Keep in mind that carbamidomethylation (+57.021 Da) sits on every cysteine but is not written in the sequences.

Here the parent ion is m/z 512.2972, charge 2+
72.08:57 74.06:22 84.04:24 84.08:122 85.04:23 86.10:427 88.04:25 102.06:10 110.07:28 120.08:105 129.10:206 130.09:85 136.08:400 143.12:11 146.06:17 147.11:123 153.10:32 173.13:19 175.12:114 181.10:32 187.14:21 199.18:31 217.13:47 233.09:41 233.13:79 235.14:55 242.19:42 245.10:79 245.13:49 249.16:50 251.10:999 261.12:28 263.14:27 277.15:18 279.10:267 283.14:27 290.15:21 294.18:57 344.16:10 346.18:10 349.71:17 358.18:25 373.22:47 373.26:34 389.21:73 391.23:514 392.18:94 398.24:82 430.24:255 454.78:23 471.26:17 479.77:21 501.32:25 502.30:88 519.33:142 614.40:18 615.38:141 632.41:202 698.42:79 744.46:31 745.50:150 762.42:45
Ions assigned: 147.11: y1+ | 294.18: y2+ | 391.23: y3+ | 519.33: y4+ | 632.41: y5+ | 745.50: y6+ | 373.26: y6++ | 454.78: y7++ | 279.10: b2+ | 392.18: b3+ | 129.10: y1-H2O+ | 130.09: y1-NH3+ | 277.15: y2-NH3+ | 373.22: y3-H2O+ | 501.32: y4-H2O+ | 502.30: y4-NH3+ | 615.38: y5-NH3+ | 430.24: b7-H2O++ | 88.04: a1+ | 251.10: a2+ | 217.13: internal PF-CO | 242.19: internal LK | 245.13: internal PF | 84.08: immonium K-NH3 | 86.10: immonium L/I | 120.08: immonium F | 136.08: immonium Y
Putative peptide: DYILKPFK, firm
PTMs: none
Molecular formula: C51H78N10O12
Calculated mass: 1022.5801 Da
Mass error: -0.2 ppm
Explained intensity: 79%
Cleavages seen: 7 of 7
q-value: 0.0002
Stretches of unproven order: none

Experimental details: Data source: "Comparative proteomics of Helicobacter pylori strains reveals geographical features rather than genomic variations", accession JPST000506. The enzyme used for digestion was trypsin.